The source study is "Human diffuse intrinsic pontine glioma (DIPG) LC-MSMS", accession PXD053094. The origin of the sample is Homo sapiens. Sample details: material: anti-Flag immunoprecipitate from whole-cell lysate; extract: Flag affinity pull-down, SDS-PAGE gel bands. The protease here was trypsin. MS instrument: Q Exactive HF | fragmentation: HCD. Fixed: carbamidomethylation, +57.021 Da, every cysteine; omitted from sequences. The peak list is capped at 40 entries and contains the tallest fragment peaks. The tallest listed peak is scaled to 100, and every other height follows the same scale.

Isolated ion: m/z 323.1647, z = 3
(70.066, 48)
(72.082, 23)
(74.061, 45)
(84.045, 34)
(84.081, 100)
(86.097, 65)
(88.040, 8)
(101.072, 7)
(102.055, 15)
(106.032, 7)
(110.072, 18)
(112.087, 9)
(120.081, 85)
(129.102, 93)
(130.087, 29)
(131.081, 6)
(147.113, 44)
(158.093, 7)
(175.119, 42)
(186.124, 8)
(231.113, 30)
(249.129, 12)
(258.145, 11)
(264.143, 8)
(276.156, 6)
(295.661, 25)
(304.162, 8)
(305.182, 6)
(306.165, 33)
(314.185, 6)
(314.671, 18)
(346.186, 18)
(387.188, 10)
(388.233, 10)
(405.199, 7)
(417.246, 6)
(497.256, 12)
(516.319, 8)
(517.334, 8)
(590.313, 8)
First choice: EFTGKEEK 99%
Modifications: none
Theoretical neutral mass: 966.4658 Da
Bonds covered: 5 of 7
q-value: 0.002
Order taken from the database: E1-F2, G4-K5
Matched peaks: 147.11 [y1+] | 74.06 [y1++] | 276.16 [y2+] | 405.20 [y3+] | 590.31 [y5+] | 295.66 [y5++] | 346.19 [y6++] | 129.10 [y1-H2O+] | 130.09 [y1-NH3+] | 258.15 [y2-H2O+] | 387.19 [y3-H2O+] | 102.06 [a1+] | 84.05 [imm E-H2O] | 84.08 [imm K-NH3] | 120.08 [imm F]